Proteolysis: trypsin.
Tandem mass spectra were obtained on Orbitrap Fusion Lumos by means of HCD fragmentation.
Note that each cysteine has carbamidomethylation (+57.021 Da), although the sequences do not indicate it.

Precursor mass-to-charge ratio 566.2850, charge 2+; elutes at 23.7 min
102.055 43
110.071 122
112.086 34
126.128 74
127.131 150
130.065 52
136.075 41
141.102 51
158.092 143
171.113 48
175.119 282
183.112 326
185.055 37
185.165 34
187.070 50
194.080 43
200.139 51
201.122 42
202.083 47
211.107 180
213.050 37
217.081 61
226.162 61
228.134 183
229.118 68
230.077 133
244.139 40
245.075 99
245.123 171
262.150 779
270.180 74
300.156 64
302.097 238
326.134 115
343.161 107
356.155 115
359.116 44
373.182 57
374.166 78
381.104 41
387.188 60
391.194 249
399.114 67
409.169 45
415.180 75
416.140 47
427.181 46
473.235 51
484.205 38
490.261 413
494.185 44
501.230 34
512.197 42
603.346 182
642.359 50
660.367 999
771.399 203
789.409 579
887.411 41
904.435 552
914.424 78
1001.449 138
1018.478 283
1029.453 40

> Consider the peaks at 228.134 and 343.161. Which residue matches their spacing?
gap=115.027; residue=aspartate (D); residue mass=115.027

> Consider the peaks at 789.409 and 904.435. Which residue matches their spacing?
gap=115.026; residue=aspartate (D); residue mass=115.027

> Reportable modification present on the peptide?
No modifications to list.

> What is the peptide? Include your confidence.
LNDEGLVESR, almost certain

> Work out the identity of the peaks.
102.055  imm(E)
112.086  imm(R-NH3)
158.092  y1-NH3
171.113  int(GL)
175.119  y1
187.070  int(EG)
200.139  a2
201.122  int(VE-CO)
202.083  int(ND-CO)
211.107  b2-NH3
217.081  int(ES)
228.134  b2
229.118  int(VE)
230.077  int(ND)
244.139  y2-H2O
245.075  int(DE)
245.123  y2-NH3
262.150  y2
270.180  int(GLV)
300.156  int(EGL)
302.097  int(DEG)
326.134  b3-NH3
343.161  b3
359.116  int(NDE)
373.182  y3-H2O
374.166  y3-NH3
391.194  y3
415.180  int(DEGL)
416.140  int(NDEG)
473.235  y4-NH3
490.261  y4
501.230  y9-NH3++
512.197  b5-NH3
603.346  y5
642.359  y6-H2O
660.367  y6
771.399  y7-H2O
789.409  y7
887.411  y8-NH3
904.435  y8
1001.449  y9-NH3
1018.478  y9

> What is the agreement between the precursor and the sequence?
Theoretical m/z = 566.2857, thus error = -1.2 ppm.

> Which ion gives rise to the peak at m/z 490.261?
That's y4 at m/z 490.261, in other words the last 4 residues (VESR), charge 1+.

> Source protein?
Uncharacterized protein (KCV87_11970, A0AA45LB94), residues 44 to 53.

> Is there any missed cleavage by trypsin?
No, none.